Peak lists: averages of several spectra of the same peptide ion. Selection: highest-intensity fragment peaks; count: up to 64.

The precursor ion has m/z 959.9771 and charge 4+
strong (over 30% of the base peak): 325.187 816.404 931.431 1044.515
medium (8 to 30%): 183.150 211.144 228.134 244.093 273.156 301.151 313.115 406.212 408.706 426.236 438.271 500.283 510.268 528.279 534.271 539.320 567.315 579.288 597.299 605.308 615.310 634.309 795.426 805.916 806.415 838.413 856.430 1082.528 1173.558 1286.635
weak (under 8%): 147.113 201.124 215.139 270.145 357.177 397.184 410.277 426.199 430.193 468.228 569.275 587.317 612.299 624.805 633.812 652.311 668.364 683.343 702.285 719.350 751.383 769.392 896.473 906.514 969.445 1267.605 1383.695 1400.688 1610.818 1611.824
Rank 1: GGVC(cam)GPSPPC(cam)ITTVSVNESLLTPLNLEIDPNAQC(cam)VK
How sure: probable
Monoisotopic mass: 3835.8794 Da
Intensity explained: 65%
Backbone bonds with an ion: 14 of 35
Order taken from the database: G1-S7, P8-L21, P23-L24, C34-V35
Assigned peaks: 816.404 [y7], 931.431 [y8], 1044.515 [y9], 325.187 [internal-PLN], 1173.558 [y10], 408.706 [y7^2], 806.415 [y14^2 iso1], 567.315 [internal-PLNLE], 406.212 [y3], 301.151 [internal-SVN], 438.271 [internal-PLNL], 805.916 [y14^2], 856.430 [y15^2], 244.093 [internal-NE], 1286.635 [y11], 605.308 [y5], 228.134 [internal-LN], 534.271 [y4], 183.150 [internal-PL-28], 211.144 [internal-PL], 426.236 [internal-TPLN], 1611.824 [y29^2], 719.350 [y6], 468.228 [internal-PPC(cam)I], 215.139 [internal-IT], 1400.688 [y12], 201.124 [internal-TV], 1610.818 [y14], 147.113 [y1], 569.275 [internal-PPC(cam)IT], 652.311 [internal-PSPPC(cam)I], 357.177 [internal-NLE], 430.193 [internal-SVNE]

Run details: The sample under study is from Homo sapiens. The peptide ions were fragmented by HCD.